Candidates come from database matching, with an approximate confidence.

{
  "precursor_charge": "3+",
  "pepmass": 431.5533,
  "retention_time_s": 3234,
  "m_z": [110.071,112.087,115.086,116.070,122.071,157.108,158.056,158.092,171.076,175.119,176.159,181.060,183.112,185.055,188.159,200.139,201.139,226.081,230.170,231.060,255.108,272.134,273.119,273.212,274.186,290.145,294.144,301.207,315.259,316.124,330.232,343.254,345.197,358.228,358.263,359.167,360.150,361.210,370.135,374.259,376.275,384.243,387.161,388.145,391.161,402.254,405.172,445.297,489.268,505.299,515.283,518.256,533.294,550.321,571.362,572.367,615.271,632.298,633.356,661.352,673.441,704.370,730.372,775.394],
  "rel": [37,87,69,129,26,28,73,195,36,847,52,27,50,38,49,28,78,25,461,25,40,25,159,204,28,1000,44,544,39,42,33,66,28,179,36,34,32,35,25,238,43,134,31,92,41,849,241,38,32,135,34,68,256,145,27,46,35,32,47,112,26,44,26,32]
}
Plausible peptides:
#1 [+229.1629]-ATMQNLN[+0.9840]DR: 99%
Modified residues: a TMT 6/10/11-plex tag on the N-terminus and deamidation on N7
Chemical formula: C49[13C]4H90N15[15N]O19S
Calculated monoisotopic mass: 1291.6393 Da
Bonds covered: 8 of 8
Residues the ladder does not order: none
Matched peaks: Imm-R-NH3 (112.09), y1-H2O (157.11), y1-NH3 (158.09), y1 (175.12), intact tag (230.17), N[+0.9840]D internal (231.06), y2-H2O (272.13), y2-NH3 (273.12), a1 (273.21), y2 (290.15), b1 (301.21), a2 (374.26), b2-H2O (384.24), y3-H2O (387.16), y3-NH3 (388.15), b2 (402.25), y3 (405.17), a3 (505.30), b3-H2O (515.28), y4 (518.26), b3 (533.29), y5-NH3 (615.27), y5 (632.30), a4 (633.36), b4 (661.35), b5 (775.39)

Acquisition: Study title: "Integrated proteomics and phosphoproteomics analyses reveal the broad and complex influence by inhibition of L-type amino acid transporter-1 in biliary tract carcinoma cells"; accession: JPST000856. This one is from Homo sapiens. The sample: strain: KKU-213; material: biliary tract cancer cells; extract: whole proteome. The digest was prepared with trypsin. Which instrument? Q Exactive.